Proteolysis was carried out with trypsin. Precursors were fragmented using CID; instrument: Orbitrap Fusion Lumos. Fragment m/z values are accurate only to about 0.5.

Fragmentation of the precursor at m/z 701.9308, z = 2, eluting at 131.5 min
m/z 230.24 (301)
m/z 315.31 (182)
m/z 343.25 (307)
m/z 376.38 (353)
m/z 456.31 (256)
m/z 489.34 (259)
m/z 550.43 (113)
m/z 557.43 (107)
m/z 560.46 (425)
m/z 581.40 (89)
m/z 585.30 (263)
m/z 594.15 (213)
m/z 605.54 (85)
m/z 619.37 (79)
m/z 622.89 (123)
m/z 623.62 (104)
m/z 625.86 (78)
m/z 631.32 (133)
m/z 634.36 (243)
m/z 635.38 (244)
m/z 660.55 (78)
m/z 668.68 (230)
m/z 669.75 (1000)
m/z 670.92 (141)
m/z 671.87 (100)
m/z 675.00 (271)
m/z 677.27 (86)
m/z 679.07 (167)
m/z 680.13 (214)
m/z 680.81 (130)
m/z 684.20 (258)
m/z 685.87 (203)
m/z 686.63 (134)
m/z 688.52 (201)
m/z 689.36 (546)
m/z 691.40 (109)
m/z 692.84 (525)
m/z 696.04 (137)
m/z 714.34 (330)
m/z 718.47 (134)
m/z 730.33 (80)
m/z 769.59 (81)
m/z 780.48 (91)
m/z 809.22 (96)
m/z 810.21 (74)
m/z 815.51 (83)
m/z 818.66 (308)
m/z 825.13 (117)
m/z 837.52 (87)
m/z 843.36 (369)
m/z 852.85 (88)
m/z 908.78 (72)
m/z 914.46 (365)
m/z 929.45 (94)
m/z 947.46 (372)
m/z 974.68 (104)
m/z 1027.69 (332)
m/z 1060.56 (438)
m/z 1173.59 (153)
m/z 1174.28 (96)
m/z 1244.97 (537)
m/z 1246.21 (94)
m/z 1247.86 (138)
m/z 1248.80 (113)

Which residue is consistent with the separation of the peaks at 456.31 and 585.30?
The spacing comes out at 128.99. That corresponds to glutamate (E), residue mass 129.04.

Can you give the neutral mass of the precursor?
In daltons, 1401.847, from (m/z − 1.00728) × 2.

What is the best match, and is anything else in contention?
- (+229.16)-LIEEEALK(+229.16) | almost certain

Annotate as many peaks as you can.
y1	376.38
y2	489.34
y3	560.46
y4	689.36
y6	947.46
y7	1060.56
b1	343.25
b2	456.31
b3	585.30
b4	714.34
b5	843.36
b6	914.46
b7	1027.69
y6-H2O	929.45
a1	315.31
a3	557.43
parent-H2O^2	692.84

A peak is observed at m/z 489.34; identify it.
The peak at m/z 489.34 is y2: the last 2 residues (LK), charge 1+.

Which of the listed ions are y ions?
y1, y2, y3, y4, y6 and y7.

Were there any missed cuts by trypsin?
There are none.

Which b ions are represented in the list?
b1, b2, b3, b4, b5, b6 and b7.